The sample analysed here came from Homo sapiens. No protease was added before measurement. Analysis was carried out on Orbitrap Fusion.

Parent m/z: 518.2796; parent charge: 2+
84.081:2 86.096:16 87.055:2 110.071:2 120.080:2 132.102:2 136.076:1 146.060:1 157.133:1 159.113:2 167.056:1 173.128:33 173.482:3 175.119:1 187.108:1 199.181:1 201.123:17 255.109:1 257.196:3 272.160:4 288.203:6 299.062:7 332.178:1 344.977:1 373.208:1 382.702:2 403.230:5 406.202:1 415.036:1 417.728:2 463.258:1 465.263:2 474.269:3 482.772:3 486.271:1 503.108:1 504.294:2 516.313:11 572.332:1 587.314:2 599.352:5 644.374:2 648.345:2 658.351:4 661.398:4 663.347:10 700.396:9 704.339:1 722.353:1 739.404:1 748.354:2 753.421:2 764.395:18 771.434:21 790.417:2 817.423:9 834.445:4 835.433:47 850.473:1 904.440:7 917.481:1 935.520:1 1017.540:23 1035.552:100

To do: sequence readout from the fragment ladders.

Neutral precursor mass: 1034.545 Da, from m/z 518.2796 at charge 2+.

Starting from water plus a proton (19.018), the y series reads from the C-terminus:
y1 132.102: +113.084 = L/I
y2 288.203: +156.101 = R
y3 403.230: +115.027 = D
y4 516.313: +113.083 = L/I
y5 663.347: +147.034 = M(+15.99)
y6 764.395: +101.048 = T
y7 835.433: +71.038 = A
Whole peptide (MH+) minus the last y ion: 200.12 = perhaps L/I + S, or T + V (order unknown)

Series: b; read from: N-terminus; start: a proton (1.007):
b2 201.123: +200.116 = perhaps L/I + S, or T + V (order unknown)
b3 272.160: +71.037 = A
b4 373.208: +101.048 = T
b(n) 748.354: +375.146 = a gap that this step does not resolve
Delta mass, final b ion to full peptide (MH+ minus water): 269.19 = perhaps L/I + R (order unknown)

Result: (200.116 Da)ATM[Oxidation]LDRL, incomplete where a mass is shown. L = Leu or Ile.

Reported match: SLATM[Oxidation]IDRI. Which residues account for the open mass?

200.116 Da is SL, whose residues add up to 200.116.
Whole peptide: calculated 1034.543 Da, measured 1034.545.

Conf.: 99%
Ions assigned: 132.102 -> y1 +I; 288.203 -> y2 +R; 403.230 -> y3 +D; 516.313 -> y4 +I; 663.347 -> y5 +M[Oxidation]; 332.178 -> y5++; 764.395 -> y6 +T; 382.702 -> y6++; 835.433 -> y7 +A; 201.123 -> b2 +SL; 272.160 -> b3 +A; 373.208 -> b4 +T; 748.354 -> b7 +M[Oxidation]ID; 599.352 -> y5-CH4SO; 700.396 -> y6-CH4SO; 771.434 -> y7-CH4SO; 817.423 -> y7-H2O; 173.128 -> a2; 1035.552 -> prec; 86.096 -> imm. L/I